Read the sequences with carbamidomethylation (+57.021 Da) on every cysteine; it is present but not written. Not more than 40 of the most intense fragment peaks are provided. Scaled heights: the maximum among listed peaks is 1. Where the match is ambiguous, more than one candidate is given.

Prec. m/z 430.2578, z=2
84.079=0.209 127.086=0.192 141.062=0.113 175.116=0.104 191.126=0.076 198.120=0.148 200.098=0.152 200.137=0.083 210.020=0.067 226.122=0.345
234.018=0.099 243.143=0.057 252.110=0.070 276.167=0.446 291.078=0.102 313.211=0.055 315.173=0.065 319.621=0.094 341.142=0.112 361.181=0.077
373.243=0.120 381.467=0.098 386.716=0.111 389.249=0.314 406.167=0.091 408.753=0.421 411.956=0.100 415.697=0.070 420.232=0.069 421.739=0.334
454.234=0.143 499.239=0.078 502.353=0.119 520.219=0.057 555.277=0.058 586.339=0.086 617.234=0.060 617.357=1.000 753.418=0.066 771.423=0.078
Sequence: AK(+43.01)DLLTR
Est. probability: 80%
Alternatives: (+43.01)-AKDLLTR, probability 5%
Peak labels for the first candidate: 175.116 = y1 | 276.167 = y2 | 389.249 = y3 | 617.357 = y5 | 243.143 = b2 | 771.423 = y6-17 | 341.142 = b3-17 | 421.739 = precursor-17^2

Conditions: Species sampled: Morus alba. Sample conditions: material: suspension culture cells; extract: total protein, phenol extraction, tryptic digest. Protein digestion was performed with trypsin. Fragmentation was carried out by CID, with 6550 iFunnel Q-TOF LC/MS as the instrument.